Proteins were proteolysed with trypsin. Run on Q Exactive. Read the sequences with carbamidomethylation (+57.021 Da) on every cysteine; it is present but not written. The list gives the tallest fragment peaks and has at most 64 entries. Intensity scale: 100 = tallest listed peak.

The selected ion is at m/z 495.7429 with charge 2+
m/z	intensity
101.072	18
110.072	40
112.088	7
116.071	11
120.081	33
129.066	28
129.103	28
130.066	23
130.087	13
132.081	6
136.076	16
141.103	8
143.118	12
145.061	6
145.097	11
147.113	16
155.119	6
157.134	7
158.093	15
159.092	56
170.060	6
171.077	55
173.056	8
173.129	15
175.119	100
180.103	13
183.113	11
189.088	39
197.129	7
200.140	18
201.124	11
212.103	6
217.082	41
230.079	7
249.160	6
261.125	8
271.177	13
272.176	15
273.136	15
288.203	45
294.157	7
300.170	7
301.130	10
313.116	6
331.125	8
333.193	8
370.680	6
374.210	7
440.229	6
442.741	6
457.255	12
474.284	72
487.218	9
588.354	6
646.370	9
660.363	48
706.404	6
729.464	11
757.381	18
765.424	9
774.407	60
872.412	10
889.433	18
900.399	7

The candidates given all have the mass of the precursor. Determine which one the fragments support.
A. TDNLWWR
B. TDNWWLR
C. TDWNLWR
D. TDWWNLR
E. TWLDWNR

Answer: B, TDNWWLR.

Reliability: very high
Fragment annotation:
- immonium R-NH3, 112.088
- y1-NH3, 158.093
- immonium W, 159.092
- y1, 175.119
- a2, 189.088
- b2, 217.082
- int(DN), 230.079
- y2-NH3, 271.177
- int(WL-CO), 272.176
- int(NW-CO), 273.136
- y2, 288.203
- int(WL), 300.170
- int(NW), 301.130
- b3-H2O, 313.116
- b3, 331.125
- y3-NH3, 457.255
- y3, 474.284
- y4, 660.363
- y5-NH3, 757.381
- y5, 774.407
- y6-NH3, 872.412
- y6, 889.433